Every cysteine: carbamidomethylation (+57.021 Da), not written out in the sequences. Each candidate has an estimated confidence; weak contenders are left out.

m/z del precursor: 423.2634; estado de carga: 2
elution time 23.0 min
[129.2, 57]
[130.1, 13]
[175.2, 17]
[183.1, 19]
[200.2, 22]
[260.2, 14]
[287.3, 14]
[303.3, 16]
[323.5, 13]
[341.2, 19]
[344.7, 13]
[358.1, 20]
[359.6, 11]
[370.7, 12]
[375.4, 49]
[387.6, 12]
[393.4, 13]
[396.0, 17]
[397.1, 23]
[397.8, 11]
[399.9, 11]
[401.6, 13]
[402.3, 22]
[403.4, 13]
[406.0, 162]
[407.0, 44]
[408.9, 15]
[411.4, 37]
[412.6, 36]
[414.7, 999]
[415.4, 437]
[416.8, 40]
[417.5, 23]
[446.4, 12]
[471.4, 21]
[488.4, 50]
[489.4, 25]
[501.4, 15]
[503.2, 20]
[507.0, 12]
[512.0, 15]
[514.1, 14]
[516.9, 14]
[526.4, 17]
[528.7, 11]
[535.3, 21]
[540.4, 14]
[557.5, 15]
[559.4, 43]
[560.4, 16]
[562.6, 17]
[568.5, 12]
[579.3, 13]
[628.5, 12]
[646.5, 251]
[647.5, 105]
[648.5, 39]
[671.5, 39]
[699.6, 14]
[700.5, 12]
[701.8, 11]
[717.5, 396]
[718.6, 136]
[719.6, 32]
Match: KASAISIR (confident)
Chemical formula: C36H68N12O11; Calculated monoisotopic mass: 844.5131 Da; Mass error: -0.9 ppm; Bonds covered: 6 of 7; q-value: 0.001; From protein: PEST proteolytic signal-containing nuclear protein (Pcnp, Q6P8I4); Residues: 82-89; Organism: Mus musculus; Measured neutral mass: 844.512 Da
Explained peaks:
200.2: b_2
375.4: y_3
414.7: parent-H2O²⁺
488.4: y_4
559.4: y_5
560.4: y_5 iso1
646.5: y_6
647.5: y_6 iso1
671.5: b_7
717.5: y_7
718.6: y_7 iso1

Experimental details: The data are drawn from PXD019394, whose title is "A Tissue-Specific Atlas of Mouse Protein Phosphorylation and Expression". Species sampled: Mus musculus. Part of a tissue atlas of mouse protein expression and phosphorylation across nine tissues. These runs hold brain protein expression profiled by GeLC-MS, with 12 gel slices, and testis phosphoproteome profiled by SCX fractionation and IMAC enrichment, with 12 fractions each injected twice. Recorded for this sample: run type: fraction series; material: brain; extract: whole proteome, in-gel tryptic digest; fraction: 11. The proteins were cleaved with trypsin. Precursors were fragmented using CID; instrument: LTQ Orbitrap. MS2 resolution: low (0.5 m/z tolerance).